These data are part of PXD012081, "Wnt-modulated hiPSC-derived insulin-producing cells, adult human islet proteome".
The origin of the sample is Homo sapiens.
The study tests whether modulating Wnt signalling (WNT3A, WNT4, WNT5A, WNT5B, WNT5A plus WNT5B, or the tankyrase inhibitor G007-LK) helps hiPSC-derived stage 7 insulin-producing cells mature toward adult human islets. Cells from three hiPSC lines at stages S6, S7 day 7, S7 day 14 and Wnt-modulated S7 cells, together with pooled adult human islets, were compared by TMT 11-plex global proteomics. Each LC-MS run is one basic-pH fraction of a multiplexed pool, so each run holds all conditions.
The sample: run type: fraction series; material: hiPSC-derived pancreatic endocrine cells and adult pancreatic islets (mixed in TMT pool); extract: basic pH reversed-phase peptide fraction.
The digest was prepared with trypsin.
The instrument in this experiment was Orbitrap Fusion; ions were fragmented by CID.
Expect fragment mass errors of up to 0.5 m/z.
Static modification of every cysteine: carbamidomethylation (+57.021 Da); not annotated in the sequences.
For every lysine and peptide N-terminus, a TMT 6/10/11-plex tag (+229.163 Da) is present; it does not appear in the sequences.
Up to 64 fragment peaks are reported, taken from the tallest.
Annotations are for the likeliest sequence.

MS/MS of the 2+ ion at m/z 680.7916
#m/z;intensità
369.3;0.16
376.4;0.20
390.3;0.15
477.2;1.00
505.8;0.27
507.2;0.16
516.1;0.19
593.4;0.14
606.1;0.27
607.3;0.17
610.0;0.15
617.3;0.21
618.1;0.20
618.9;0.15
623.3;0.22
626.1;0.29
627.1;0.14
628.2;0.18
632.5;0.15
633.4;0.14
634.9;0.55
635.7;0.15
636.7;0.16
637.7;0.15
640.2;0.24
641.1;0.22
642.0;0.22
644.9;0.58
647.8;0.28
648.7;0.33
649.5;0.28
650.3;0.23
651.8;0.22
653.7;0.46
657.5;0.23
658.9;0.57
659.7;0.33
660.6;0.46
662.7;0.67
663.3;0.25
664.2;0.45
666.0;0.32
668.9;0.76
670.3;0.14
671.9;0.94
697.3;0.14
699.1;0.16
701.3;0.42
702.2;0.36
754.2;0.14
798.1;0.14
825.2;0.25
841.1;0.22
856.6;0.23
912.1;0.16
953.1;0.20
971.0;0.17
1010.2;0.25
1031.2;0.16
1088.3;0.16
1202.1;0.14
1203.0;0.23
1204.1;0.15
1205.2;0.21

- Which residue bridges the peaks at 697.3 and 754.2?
  It works out to 56.9, which fits glycine (G) (residue mass 57.0).

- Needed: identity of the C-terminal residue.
  R = arginine.

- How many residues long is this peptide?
  9 amino acid residues.

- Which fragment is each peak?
  390.3 b1; 664.2 y6; 671.9 p-H2O 2+; 697.3 b3; 754.2 b4

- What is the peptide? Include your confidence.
  #1 CFCGSANCR 95%

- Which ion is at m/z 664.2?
  That's y6 at m/z 664.2, in other words the last 6 residues (GSANCR), charge 1+.